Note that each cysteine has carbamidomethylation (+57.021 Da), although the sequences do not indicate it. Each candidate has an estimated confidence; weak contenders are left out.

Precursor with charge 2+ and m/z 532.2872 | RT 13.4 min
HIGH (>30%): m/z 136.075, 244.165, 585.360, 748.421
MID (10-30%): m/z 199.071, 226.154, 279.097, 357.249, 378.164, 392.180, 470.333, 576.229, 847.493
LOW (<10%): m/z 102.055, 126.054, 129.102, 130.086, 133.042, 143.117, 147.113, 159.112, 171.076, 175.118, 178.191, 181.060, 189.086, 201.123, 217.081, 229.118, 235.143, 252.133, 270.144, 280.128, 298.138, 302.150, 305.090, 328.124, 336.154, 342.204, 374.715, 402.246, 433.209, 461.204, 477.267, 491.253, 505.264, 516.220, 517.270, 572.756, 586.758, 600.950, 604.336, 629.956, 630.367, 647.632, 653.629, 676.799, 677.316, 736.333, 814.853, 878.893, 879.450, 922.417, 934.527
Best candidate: ESVYDLLPK - very high, 99%
Modifications: none
Molecular formula: C49H78N10O16
Bond coverage: 8 of 8
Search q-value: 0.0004
Observed mass: 1062.560 Da
Residues whose order the peaks leave open: none
Explained peaks:
| m/z | ion |
|---|---|
| 147.113 | y(1)+ |
| 244.165 | y(2)+ |
| 357.249 | y(3)+ |
| 470.333 | y(4)+ |
| 585.360 | y(5)+ |
| 748.421 | y(6)+ |
| 374.715 | y(6)++ |
| 847.493 | y(7)+ |
| 934.527 | y(8)+ |
| 217.081 | b(2)+ |
| 129.102 | y(1)-H2O+ |
| 130.086 | y(1)-NH3+ |
| 226.154 | y(2)-H2O+ |
| 199.071 | b(2)-H2O+ |
| 298.138 | b(3)-H2O+ |
| 461.204 | b(4)-H2O+ |
| 576.229 | b(5)-H2O+ |
| 102.055 | a(1)+ |
| 189.086 | a(2)+ |
| 201.123 | int. DL-CO |
| 229.118 | int. DL |
| 279.097 | int. YD |
| 342.204 | int. DLL |
| 378.164 | int. VYD |
| 392.180 | int. YDL |
| 491.253 | int. VYDL |
| 505.264 | int. YDLL |
| 136.075 | imm. Y |

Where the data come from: Digestion protease: trypsin. Tandem mass spectra were obtained on Orbitrap Fusion Lumos.